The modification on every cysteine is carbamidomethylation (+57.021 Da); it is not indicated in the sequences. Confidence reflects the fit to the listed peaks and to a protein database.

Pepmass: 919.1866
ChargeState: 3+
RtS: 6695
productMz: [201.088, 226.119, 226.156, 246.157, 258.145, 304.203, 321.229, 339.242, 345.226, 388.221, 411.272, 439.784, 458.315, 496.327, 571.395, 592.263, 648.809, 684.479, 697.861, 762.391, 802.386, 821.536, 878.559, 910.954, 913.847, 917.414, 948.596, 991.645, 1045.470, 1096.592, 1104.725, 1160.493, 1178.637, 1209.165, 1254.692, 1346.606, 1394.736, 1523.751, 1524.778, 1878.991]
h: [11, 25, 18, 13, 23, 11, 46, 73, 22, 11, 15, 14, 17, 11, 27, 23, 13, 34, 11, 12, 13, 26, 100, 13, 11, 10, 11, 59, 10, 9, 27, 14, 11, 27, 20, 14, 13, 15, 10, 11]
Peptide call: KPIPQLSLADDTDEQLLGHLLIVAR
Certainty: confident, 99%
Modified residues: none; Elemental formula: C123H207N33O38; Theoretical neutral mass: 2754.5280 Da; Bond coverage: 17 of 24; Source protein: Protein kinase c inhibitor (693069, Q5I2D2); Observed mass: 2754.538 Da; Residues whose order the peaks leave open: K1-P2, P4-Q5, L6-L8, T12-D13, A24-R25
Peaks accounted for: y2 246.157, y3 345.226, y4 458.315, y5 571.395, y6 684.479, y7 821.536, y7 2+ 411.272, y8 878.559, y8 2+ 439.784, y9 991.645, y9 2+ 496.327, y10 1104.725, y17 1878.991, y20 2+ 1096.592, y22 2+ 1209.165, b2 226.156, b3 339.242, b9 948.596, b11 1178.637, b13 1394.736, b13 2+ 697.861, b14 1523.751, b14 2+ 762.391, b3-H2O 321.229, internal-PQ 226.119

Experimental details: The origin of the sample is Bombyx mori. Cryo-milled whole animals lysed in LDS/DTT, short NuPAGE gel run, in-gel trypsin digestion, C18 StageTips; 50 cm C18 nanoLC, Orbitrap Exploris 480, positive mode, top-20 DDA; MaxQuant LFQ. Experimental condition: material: whole animal; time: egg, freshly laid (white); stage: egg. Protease for the digest: trypsin. Precursors were fragmented using HCD; instrument: Orbitrap Exploris 480.